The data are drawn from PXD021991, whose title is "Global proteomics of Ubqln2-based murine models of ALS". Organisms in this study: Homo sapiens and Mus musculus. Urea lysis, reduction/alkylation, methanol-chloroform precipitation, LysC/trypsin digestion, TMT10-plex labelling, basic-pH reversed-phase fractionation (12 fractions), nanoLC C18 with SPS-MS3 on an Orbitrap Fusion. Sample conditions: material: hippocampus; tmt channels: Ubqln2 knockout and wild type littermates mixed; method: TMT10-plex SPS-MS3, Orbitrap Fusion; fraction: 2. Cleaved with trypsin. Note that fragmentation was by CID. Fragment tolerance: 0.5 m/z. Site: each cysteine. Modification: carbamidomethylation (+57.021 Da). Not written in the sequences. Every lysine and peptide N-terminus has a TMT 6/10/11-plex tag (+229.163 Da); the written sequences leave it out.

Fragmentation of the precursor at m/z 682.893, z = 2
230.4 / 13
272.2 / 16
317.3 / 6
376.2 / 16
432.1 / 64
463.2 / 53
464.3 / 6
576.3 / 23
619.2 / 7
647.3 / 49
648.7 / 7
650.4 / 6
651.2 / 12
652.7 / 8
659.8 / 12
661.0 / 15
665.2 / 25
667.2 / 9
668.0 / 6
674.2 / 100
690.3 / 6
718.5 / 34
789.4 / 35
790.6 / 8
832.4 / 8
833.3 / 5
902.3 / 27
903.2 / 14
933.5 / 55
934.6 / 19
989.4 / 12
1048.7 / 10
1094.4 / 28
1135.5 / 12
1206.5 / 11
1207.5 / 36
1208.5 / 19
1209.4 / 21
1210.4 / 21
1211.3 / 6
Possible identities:
* SDTNAAISK | 0.99
Mods: only the fixed ones
Formula: C52[13C]8H103N13[15N]2O20
Matched intensity: 65%
Bond coverage: 8 of 8
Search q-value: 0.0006
Organism: Mus musculus
Residues whose order the peaks leave open: none
Labelled peaks: 674.2 p-18^2+, 432.1 b2, 933.5 y7, 463.2 y2, 647.3 y4, 789.4 b6, 718.5 y5, 902.3 b7, 576.3 y3, 934.6 y7 iso1, 376.2 y1, 903.2 b7 iso1, 989.4 b8, 1048.7 y8, 832.4 y6, 619.2 a4, 690.3 a5, 464.3 y2 iso1, 317.3 b1